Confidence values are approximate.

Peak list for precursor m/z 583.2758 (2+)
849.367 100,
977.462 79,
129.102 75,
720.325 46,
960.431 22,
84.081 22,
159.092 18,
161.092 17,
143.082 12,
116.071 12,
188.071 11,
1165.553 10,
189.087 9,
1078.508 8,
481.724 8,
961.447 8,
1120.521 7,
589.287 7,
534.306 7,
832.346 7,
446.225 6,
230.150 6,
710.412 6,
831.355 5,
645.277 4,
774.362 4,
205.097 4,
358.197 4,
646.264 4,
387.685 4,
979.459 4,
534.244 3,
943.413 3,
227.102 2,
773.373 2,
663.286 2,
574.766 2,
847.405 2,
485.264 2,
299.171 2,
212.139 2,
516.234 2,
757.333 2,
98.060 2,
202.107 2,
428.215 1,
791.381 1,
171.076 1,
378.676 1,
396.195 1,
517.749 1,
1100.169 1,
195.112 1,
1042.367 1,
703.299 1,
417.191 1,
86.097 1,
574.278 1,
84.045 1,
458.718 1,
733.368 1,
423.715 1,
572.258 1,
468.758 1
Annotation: 205.097: y1 +W, 589.287: y4 +RNN, 720.325: y5 +M, 849.367: y6 +E, 977.462: y7 +K, 1078.508: y8 +T, 189.087: b2 +ST, 446.225: b4 +KE, 733.368: b6 +MR, 847.405: b7 +N, 961.447: b8 +N, 572.258: y4-NH3, 703.299: y5-NH3, 831.355: y6-H2O, 832.346: y6-NH3, 960.431: y7-NH3, 171.076: b2-H2O, 299.171: b3-H2O, 428.215: b4-H2O, 161.092: a2, 574.766: parent-NH3(2+), 212.139: internal TK-H2O, 230.150: internal TK, 417.191: internal EMR, 516.234: internal MRNN, 84.045: immonium E-H2O, 84.081: immonium K-NH3, 159.092: immonium W
Putative peptide: STKEMRNNW [near certain]
Modifications: none
Elemental formula: C48H76N16O16S
Calculated monoisotopic mass: 1164.5346 Da
Precursor mass error: +2.1 ppm
Intensity explained: 65%
From protein: E3 ubiquitin-protein ligase RNF213 (RNF213, Q63HN8)
Position in protein: 4669-4677

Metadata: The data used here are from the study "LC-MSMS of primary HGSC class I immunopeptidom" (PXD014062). The sample was obtained from Homo sapiens. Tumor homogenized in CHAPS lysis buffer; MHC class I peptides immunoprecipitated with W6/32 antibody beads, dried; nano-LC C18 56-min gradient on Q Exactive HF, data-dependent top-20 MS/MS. Recorded for this sample: material: ovarian tumor tissue; clinical group: high-grade serous ovarian carcinoma; extract: MHC class I immunoprecipitated peptides (W6/32). No protease was used to prepare these peptides. These spectra were measured on Q Exactive HF.